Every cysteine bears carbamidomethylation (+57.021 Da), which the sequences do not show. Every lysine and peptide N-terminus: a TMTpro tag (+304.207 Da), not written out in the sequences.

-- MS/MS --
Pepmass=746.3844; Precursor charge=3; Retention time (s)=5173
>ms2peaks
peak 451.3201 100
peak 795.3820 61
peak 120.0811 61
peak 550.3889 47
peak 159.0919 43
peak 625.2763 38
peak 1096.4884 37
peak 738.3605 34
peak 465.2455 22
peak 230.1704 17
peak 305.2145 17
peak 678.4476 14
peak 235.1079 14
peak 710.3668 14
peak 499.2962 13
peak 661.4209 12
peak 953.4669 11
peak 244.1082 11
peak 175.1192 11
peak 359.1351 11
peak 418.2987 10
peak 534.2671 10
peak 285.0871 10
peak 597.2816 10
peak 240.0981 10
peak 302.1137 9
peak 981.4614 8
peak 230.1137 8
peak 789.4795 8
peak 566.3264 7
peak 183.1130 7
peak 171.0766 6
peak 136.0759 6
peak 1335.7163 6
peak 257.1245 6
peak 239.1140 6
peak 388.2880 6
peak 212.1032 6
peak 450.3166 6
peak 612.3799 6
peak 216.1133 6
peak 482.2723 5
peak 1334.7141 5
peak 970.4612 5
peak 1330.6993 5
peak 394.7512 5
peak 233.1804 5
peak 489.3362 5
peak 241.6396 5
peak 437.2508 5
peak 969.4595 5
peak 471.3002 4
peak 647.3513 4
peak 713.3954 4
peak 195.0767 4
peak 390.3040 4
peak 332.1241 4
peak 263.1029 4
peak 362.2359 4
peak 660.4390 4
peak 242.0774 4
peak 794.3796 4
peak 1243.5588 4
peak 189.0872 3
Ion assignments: 451.3201 -> y1, 795.3820 -> b4, 120.0811 -> imm. F, 550.3889 -> y2, 159.0919 -> imm. W, 625.2763 -> b2, 1096.4884 -> b6, 738.3605 -> b3, 465.2455 -> b1, 305.2145 -> intact tag, 678.4476 -> y3, 235.1079 -> int FS, 710.3668 -> a3, 661.4209 -> y3-17, 953.4669 -> a5, 244.1082 -> int GW, 359.1351 -> int GWD, 597.2816 -> a2, 302.1137 -> int WD, 981.4614 -> b5, 230.1137 -> int TQ, 789.4795 -> y4-17, 171.0766 -> int ST-18, 257.1245 -> int QQ, 212.1032 -> int TQ-18, 216.1133 -> int GW-28, 437.2508 -> a1, 263.1029 -> int DF, 660.4390 -> y3-18, 1243.5588 -> b7, 189.0872 -> int ST
Putative peptide: CCLGWDFSTQQVK [secure]
Theoretical neutral mass: 2236.1266 Da; Explained intensity: 75%; Taxon: Rattus norvegicus; Observed mass: 2236.131 Da; Residues the ladder does not order: S8-Q10

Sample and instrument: Sample: Rattus norvegicus. Sample details: strain: Wistar (RjHan:WI), male; material: liver; fraction: 1. Digested with trypsin. Peptides were fragmented with HCD and the spectra were recorded on Q Exactive HF.